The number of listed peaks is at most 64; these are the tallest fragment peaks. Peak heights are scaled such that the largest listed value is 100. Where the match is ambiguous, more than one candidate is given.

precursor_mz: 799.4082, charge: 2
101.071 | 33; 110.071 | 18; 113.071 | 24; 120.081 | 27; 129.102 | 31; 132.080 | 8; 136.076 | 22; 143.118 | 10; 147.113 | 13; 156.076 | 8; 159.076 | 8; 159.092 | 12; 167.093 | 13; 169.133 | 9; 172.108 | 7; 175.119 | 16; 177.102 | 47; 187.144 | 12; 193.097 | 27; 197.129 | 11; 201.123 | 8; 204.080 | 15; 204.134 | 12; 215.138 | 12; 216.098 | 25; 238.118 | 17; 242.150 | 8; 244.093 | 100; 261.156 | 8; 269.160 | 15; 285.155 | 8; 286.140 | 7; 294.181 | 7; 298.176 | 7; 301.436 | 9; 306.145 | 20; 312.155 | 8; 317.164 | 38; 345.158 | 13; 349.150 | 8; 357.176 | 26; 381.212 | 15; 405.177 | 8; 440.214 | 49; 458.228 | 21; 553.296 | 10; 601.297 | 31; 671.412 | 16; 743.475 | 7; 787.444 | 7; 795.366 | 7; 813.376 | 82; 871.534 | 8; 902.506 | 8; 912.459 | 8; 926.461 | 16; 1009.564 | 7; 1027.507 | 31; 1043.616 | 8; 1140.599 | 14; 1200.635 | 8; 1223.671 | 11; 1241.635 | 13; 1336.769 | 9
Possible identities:
  (cam)-ADLTITLPDGYSFK (0.65)
  AD(cam)LTITLPDGYSFK (0.10)
Peak assignments (top candidate): 147.113: y1; 294.181: y2; 381.212: y3; 601.297: y5; 813.376: y7; 926.461: y8; 1027.507: y9; 1140.599: y10; 1241.635: y11; 244.093: b2; 357.176: b3; 458.228: b4; 129.102: y1-H2O; 795.366: y7-H2O; 440.214: b4-H2O; 553.296: b5-H2O; 101.071: a1; 216.098: a2; 187.144: internal LT-CO; 197.129: internal LT-H2O; 215.138: internal LT; 120.081: imm F; 136.076: imm Y

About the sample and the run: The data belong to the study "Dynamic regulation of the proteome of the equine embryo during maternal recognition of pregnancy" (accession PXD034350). Sample species: Equus caballus. Digestion of the proteins employed trypsin. The measurements used Q Exactive HF as the mass spectrometer and HCD for fragmentation.